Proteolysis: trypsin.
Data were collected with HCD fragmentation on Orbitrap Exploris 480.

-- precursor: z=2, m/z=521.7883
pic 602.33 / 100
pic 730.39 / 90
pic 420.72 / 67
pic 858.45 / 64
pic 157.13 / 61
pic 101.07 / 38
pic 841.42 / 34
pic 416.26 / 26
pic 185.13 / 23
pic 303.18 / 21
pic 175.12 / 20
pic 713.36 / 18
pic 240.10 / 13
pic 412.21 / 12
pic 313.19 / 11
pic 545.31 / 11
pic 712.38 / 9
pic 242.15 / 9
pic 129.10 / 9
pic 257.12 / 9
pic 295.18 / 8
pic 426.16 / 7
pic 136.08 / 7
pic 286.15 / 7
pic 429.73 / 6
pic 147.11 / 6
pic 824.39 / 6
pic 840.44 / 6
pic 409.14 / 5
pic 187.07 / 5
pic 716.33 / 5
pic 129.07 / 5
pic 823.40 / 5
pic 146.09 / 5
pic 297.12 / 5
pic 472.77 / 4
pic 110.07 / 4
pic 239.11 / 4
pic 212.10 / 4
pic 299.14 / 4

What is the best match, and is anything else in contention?
ALQQGEIQR, 99%

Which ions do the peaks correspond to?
[(101.07, "immonium Q"), (157.13, "a2+"), (175.12, "y1+"), (185.13, "b2+"), (187.07, "int GE"), (242.15, "int LQ"), (257.12, "int QQ"), (286.15, "y2-NH3+"), (295.18, "b3-H2O+"), (303.18, "y2+"), (313.19, "b3+"), (416.26, "y3+"), (420.72, "y7-H2O++"), (429.73, "y7++"), (545.31, "y4+"), (602.33, "y5+"), (712.38, "y6-H2O+"), (713.36, "y6-NH3+"), (730.39, "y6+"), (840.44, "y7-H2O+"), (841.42, "y7-NH3+"), (858.45, "y7+")]

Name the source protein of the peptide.
Transcriptional regulatory protein zraR (DVU_3381, Q725P3, Nitratidesulfovibrio vulgaris), residues 259 to 267.

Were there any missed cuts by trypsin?
There are none.

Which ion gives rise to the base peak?
Assignment for m/z 602.33: y5+, i.e. the last 5 residues (GEIQR), charge 1+.